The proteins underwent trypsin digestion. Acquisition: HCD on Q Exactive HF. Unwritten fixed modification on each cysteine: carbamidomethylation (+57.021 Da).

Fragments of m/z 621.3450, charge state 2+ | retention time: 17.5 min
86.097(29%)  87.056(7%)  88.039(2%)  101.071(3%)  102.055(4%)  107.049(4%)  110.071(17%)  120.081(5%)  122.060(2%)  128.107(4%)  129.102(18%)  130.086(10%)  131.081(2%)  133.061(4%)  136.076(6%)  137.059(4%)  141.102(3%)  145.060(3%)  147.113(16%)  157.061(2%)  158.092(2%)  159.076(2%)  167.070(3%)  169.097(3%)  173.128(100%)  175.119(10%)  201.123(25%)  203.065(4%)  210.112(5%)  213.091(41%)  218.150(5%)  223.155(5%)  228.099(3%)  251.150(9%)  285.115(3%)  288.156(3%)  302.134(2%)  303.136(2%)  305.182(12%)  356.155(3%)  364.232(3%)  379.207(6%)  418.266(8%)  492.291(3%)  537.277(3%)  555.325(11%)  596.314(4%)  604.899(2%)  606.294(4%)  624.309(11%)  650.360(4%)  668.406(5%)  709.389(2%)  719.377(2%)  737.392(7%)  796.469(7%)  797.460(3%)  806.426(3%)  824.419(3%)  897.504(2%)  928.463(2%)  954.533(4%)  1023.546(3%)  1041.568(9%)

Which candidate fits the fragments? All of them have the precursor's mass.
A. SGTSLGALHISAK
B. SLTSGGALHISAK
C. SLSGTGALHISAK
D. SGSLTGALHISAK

Candidate C. Ion matches (b and y): 9 for A, 10 for B, 13 for C and 10 for D.

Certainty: 0.99
Annotation:
| m/z | ion |
|---|---|
| 147.113 | y1 |
| 218.150 | y2 |
| 305.182 | y3 |
| 418.266 | y4 |
| 555.325 | y5 |
| 668.406 | y6 |
| 796.469 | y8 |
| 897.504 | y9 |
| 954.533 | y10 |
| 1041.568 | y11 |
| 201.123 | b2 |
| 288.156 | b3 |
| 824.419 | b9 |
| 129.102 | y1-H2O |
| 130.086 | y1-NH3 |
| 1023.546 | y11-H2O |
| 806.426 | b9-H2O |
| 173.128 | a2 |
| 131.081 | int. GT-CO |
| 145.060 | int. SG |
| 159.076 | int. GT |
| 223.155 | int. LH-CO |
| 251.150 | int. LH |
| 364.232 | int. LHI |
| 379.207 | int. GALH |
| 86.097 | L/I immonium |
| 110.071 | H immonium |